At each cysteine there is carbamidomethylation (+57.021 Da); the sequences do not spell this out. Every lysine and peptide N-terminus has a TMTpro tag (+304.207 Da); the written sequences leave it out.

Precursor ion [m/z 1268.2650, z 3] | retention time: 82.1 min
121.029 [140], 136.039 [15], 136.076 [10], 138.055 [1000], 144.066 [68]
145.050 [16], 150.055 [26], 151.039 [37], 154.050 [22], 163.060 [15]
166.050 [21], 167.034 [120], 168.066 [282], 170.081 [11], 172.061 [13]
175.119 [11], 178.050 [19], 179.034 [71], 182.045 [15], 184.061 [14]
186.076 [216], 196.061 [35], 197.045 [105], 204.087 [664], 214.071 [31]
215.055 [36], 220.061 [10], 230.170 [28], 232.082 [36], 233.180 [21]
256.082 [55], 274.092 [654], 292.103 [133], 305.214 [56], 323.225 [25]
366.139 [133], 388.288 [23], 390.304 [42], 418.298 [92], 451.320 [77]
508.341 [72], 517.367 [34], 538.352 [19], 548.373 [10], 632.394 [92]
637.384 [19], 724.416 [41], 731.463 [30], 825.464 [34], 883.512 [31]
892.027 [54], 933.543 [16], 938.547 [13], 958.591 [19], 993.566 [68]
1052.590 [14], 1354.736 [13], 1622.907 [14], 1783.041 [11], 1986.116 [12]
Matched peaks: 451.320 (y1) | 508.341 (y2) | 637.384 (y3) | 724.416 (y4) | 825.464 (y5) | 938.547 (y6) | 1052.590 (y7) | 418.298 (b1) | 517.367 (b2) | 632.394 (b3) | 731.463 (b4) | 958.591 (b6) | 390.304 (a1) | 138.055 (oxonium HexNAc fragment) | 144.066 (oxonium HexNAc fragment) | 168.066 (oxonium HexNAc-2H2O) | 186.076 (oxonium HexNAc-H2O) | 204.087 (oxonium HexNAc) | 366.139 (oxonium HexHexNAc) | 892.027 (Y0++) | 993.566 (Y1++) | 1783.041 (Y0) | 1986.116 (Y1) | 305.214 (whole tag)
First choice: IVDVNLTSEGK plus an N-glycan near 2020 Da; its composition is open (fairly confident)
Measured neutral mass: 3801.773 Da

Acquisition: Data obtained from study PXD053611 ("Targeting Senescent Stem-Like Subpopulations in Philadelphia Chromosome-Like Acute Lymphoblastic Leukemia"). Origin (species): Mus musculus. Conditions of this sample: run type: fraction series; material: leukemia cells from xenograft; health: CRLF2-rearranged Ph-like B-cell acute lymphoblastic leukemia; treatment: ruxolitinib in vivo; extract: TiO2 phosphopeptide enrichment; mixed channels: ruxolitinib 0, 3, 7, 28, 56 days in two xenograft models; fraction: 18. Enzyme used for proteolysis: trypsin. Fragmentation was carried out by HCD, with Q Exactive HF as the instrument.